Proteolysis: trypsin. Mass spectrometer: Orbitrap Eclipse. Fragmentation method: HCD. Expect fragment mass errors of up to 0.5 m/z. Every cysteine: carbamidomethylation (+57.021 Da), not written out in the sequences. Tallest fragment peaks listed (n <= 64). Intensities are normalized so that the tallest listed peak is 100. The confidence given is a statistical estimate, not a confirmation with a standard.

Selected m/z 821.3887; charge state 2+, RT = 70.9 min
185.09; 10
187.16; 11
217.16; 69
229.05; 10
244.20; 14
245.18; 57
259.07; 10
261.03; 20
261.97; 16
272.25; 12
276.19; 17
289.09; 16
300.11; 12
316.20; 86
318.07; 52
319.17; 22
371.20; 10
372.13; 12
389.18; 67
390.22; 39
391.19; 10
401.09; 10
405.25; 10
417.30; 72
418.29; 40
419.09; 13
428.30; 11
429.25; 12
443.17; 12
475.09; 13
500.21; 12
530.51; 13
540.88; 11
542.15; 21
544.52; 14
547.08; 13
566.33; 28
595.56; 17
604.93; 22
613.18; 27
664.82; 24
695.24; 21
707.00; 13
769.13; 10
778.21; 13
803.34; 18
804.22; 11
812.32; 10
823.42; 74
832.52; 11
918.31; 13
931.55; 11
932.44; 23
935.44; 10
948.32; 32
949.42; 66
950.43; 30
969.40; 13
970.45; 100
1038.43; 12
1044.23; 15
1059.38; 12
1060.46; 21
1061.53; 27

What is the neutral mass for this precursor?
It comes to 1640.763 Da, via (m/z − 1.00728) × 2.

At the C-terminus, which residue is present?
Arginine [R].

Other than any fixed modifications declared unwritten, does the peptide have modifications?
No modification to report.

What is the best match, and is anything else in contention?
MLALDQFQENYNR
ID confidence: 99%
Next best: nothing close

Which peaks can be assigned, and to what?
y7	970.45
b3	316.20
y6	823.42
a2	217.16
b2	245.18
y4	566.33
y5	695.24
y2	289.09
b4	429.25
parent-H2O(2+)	812.32